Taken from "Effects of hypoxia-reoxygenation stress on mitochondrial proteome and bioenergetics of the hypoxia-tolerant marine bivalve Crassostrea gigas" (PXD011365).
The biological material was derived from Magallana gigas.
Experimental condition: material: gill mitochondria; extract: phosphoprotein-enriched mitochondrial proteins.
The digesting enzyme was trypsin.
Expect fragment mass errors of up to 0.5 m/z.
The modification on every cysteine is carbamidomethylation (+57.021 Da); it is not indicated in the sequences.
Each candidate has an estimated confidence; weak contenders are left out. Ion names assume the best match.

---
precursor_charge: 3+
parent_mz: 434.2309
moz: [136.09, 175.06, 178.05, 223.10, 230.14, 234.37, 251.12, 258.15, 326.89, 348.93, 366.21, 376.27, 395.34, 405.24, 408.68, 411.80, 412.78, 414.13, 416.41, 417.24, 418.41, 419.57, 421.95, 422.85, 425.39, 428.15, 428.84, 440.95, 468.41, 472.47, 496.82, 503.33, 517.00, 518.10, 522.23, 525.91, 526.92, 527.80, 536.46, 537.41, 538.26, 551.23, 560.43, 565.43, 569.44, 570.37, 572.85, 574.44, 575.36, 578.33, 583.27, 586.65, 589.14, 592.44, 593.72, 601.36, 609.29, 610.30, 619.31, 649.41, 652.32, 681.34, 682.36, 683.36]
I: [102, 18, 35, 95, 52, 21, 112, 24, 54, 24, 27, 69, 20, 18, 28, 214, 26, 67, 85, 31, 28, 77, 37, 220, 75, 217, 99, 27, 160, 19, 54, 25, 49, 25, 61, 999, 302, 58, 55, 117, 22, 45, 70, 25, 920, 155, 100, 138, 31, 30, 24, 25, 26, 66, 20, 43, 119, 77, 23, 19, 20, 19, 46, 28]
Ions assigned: 551.23 = y4, 652.32 = y5, 411.80 = y7²⁺, 468.41 = y8²⁺, 525.91 = y9²⁺, 569.44 = y10²⁺, 251.12 = b2, 366.21 = b3, 649.41 = b6, 223.10 = a2, 136.09 = immonium Y
Peptide: YSDLGLTFKEK, 0.99
Elemental formula: C60H93N13O19
Error: -0.2 ppm
Share of listed intensity explained: 46%
Bond coverage: 6 of 10
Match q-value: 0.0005
Precursor neutral mass: 1299.671 Da